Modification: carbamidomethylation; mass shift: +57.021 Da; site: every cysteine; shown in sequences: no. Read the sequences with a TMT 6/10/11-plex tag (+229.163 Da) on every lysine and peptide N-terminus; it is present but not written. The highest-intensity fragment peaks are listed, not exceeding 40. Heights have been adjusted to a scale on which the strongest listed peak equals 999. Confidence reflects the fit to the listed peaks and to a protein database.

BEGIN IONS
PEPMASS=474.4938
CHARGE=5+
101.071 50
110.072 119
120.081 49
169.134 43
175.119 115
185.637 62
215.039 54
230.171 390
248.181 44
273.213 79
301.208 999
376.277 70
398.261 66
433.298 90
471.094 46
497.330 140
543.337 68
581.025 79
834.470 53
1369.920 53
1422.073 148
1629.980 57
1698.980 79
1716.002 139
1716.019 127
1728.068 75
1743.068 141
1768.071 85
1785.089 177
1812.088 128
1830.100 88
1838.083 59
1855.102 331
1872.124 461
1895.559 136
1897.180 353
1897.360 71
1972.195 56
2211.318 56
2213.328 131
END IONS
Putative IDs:
  APVSGTQEKNKIRPR - 99%
Modified residues: only the fixed ones | Monoisotopic mass: 2367.4319 Da | Explained intensity: 55%
Annotation: imm. Q 101.071, y1 175.119, whole tag 230.171, a1 273.213, b1 301.208, b2 398.261, p-NH3^5 471.094, b3 497.330, y7 1369.920, y10 1728.068, y11-NH3 1768.071, y11 1785.089, y12-NH3 1855.102, y12 1872.124

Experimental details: organism=Homo sapiens. Experimental condition: strain: iPSC line with NKX2-1 GFP and SFTPC tdTomato reporters; material: iPSC-derived alveolar epithelial type 2 cells; genotype: doxycycline-inducible KRAS G12D in AAVS1; extract: whole proteome; tmt mix: doxycycline vs vehicle. Proteolysis was carried out with trypsin. Instrument of acquisition: Q Exactive HF-X. Charge deconvolution was applied to those fragments whose charge was readable.